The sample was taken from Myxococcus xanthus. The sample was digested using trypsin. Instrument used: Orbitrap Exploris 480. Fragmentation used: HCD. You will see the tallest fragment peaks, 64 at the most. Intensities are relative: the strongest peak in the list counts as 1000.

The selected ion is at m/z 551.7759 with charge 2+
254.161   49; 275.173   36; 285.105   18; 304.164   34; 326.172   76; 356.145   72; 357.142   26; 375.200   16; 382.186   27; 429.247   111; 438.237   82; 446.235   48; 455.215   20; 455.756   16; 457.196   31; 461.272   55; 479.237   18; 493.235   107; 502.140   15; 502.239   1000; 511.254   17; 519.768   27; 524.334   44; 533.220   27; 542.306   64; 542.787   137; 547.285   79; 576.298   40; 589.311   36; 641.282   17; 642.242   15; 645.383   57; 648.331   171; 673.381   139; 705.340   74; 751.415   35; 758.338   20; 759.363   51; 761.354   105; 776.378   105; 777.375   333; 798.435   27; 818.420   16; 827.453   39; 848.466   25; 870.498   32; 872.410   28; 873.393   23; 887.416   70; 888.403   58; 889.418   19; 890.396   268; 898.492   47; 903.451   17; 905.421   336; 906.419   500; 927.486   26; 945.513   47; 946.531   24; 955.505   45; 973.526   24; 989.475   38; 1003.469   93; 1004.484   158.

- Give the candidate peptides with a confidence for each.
  VPEETTAEAR (0.90)

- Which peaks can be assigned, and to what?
  b3 at 326.172, int. PEE at 356.145, y3 at 375.200, y4 at 446.235, b4 at 455.215, int. PEET at 457.196, y9-H2O++ at 493.235, y9++ at 502.239, y5 at 547.285, y6 at 648.331, y7-H2O at 759.363, y7 at 777.375, y8-H2O at 888.403, y8 at 906.419, y9 at 1003.469
Likely co-fragmented peptide: RPPPPGAPGAGK, charge 2, m/z 551.31; its peaks: b2 at 254.161, y3 at 275.173, y5 at 429.247, b7 at 673.381, y9 at 751.415, b9 at 827.453, y10 at 848.466, b10 at 898.492, y11 at 945.513